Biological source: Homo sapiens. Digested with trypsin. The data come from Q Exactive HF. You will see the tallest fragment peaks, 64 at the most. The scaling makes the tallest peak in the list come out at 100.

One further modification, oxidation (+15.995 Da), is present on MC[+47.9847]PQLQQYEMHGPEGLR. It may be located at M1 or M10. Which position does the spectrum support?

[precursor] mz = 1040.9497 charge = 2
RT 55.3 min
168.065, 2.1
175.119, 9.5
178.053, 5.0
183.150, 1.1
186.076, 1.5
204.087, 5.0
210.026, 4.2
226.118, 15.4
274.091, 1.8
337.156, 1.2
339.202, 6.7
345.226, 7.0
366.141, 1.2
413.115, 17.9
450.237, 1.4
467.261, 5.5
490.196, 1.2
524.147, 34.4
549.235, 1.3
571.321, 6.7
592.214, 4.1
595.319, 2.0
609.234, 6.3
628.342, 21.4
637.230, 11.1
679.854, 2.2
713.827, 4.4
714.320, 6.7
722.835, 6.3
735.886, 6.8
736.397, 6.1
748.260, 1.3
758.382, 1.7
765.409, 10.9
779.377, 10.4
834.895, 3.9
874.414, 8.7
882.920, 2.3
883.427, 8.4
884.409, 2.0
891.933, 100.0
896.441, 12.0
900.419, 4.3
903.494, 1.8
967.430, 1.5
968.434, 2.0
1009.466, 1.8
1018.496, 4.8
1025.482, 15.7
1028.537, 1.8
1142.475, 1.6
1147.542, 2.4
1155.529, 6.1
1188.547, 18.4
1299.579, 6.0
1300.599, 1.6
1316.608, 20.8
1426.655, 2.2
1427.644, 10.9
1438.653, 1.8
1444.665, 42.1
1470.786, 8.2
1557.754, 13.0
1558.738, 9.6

Placement on M1 fits b4 at 524.147, y15 2+ at 891.933 and y12 at 1444.665; placement on M10 does not. The modification is placed on M1, which gives M[+15.9949]C[+47.9847]PQLQQYEMHGPEGLR.

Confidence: probable
Peak labels: 891.93 y15 2+ | 1444.67 y12 | 524.15 b4 | 628.34 y6 | 1316.61 y11 | 1188.55 y10 | 1025.48 y9 | 226.12 PQ internal | 1557.75 y13 | 896.44 y8 | 637.23 b5 | 1427.64 y12-NH3 | 779.38 y13 2+ | 175.12 y1 | 883.43 y15-NH3 2+ | 345.23 y3 | 339.20 PQL internal | 571.32 y5 | 714.32 y12-NH3 2+ | 722.84 y12 2+ | 609.23 a5 | 1299.58 y11-NH3 | 467.26 PQLQ internal | 713.83 y12-H2O 2+ | 834.90 y14-NH3 2+ | 1426.66 y12-H2O | 595.32 PQLQQ internal | 758.38 PQLQQY internal | 967.43 y16 2+ | 748.26 b6-NH3 | 490.20 C[+47.9847]PQL internal